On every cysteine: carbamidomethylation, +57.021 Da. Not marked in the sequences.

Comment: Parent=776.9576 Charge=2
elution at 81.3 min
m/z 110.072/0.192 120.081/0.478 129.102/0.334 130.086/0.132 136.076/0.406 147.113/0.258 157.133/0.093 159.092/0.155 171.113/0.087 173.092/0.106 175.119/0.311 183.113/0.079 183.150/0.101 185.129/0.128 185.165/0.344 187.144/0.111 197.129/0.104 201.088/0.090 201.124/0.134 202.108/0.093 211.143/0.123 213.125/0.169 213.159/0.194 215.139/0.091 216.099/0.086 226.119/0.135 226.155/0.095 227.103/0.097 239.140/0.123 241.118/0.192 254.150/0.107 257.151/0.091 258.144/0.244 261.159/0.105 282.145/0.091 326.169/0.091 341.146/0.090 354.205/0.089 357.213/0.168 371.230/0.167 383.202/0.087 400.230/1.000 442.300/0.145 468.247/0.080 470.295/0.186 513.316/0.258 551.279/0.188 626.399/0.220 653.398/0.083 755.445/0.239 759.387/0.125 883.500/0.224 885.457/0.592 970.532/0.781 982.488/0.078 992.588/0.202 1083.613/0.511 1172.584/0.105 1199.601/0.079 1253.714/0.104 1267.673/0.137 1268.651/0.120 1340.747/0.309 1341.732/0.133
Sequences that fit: {"VLSGLLSQELLPGAR": "99%"}
Molecular formula: C69H121N19O21 | Theoretical neutral mass: 1551.8984 Da | Intensity explained: 51% | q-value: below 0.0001 | From protein: NACHT, LRR and PYD domains-containing protein 6 (Nlrp6, Q91WS2) | Residues: 305-319 | Taxon: Mus musculus | Residues whose order the peaks leave open: V1-L2, P12-A14
Peak identities: 175.119: y1 | 400.230: y4 | 513.316: y5 | 626.399: y6 | 755.445: y7 | 883.500: y8 | 970.532: y9 | 1083.613: y10 | 1253.714: y12 | 1340.747: y13 | 213.159: b2 | 357.213: b4 | 470.295: b5 | 383.202: y4-NH3 | 185.165: a2 | 442.300: a5 | 171.113: internal GL | 183.113: internal LS-H2O | 183.150: internal LP-CO | 201.124: internal LS | 211.143: internal LP | 216.099: internal SQ | 226.119: internal PGA | 258.144: internal LSG | 371.230: internal LSGL

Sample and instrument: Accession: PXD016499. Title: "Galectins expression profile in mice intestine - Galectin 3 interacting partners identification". Organism: Mus musculus. The sample: strain: C57BL/6; material: jejunum enterocytes. Enzyme: trypsin. Fragmentation method: HCD.